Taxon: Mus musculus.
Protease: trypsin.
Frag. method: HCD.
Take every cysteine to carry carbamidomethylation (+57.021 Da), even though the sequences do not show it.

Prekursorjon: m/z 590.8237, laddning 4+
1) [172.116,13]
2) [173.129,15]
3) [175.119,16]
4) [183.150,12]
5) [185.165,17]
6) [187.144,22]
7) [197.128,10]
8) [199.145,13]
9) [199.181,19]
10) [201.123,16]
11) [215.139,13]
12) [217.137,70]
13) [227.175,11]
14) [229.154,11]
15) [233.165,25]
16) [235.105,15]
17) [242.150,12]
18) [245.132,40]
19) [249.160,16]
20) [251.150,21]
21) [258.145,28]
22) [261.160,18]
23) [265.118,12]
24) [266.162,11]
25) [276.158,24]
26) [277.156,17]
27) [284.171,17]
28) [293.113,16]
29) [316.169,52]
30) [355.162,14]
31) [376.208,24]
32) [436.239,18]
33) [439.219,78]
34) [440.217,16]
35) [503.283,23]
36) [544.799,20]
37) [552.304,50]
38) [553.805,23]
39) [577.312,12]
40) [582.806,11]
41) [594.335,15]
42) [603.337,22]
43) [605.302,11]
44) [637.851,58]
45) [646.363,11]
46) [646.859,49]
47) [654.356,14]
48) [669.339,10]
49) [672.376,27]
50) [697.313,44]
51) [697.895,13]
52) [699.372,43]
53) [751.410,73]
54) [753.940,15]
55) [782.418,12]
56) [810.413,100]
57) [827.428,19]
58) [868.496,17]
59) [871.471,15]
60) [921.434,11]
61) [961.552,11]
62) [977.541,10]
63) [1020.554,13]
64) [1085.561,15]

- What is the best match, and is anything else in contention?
  * MLALKDPVHTVSLQQFIYEK (99%)

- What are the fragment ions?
  - int(TV-CO), 173.129
- int(PV), 197.128
- int(TV), 201.123
- a2, 217.137
- int(FI-CO), 233.165
- int(LQ), 242.150
- b2, 245.132
- int(IY-CO), 249.160
- y2-H2O, 258.145
- int(FI), 261.160
- int(YE-CO), 265.118
- y2, 276.158
- int(IY), 277.156
- int(YE), 293.113
- b3, 316.169
- b7-H2O²⁺, 376.208
- y3, 439.219
- b9²⁺, 503.283
- b10-H2O²⁺, 544.799
- y4, 552.304
- b10²⁺, 553.805
- b11-H2O²⁺, 594.335
- b11²⁺, 603.337
- b12-H2O²⁺, 637.851
- b12²⁺, 646.859
- b6, 672.376
- y5, 699.372
- b7-H2O, 751.410
- y6, 827.428
- b8, 868.496

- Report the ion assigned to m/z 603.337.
  m/z 603.337 is identified as b11²⁺, representing the first 11 residues (MLALKDPVHTV), charge 2+.

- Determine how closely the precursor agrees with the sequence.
  With a calculated m/z of 590.8225, the error comes to +2.0 ppm.

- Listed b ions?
  b2, b3, b6, b8, b9, b10, b11 and b12.

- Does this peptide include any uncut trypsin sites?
  1 (after K5).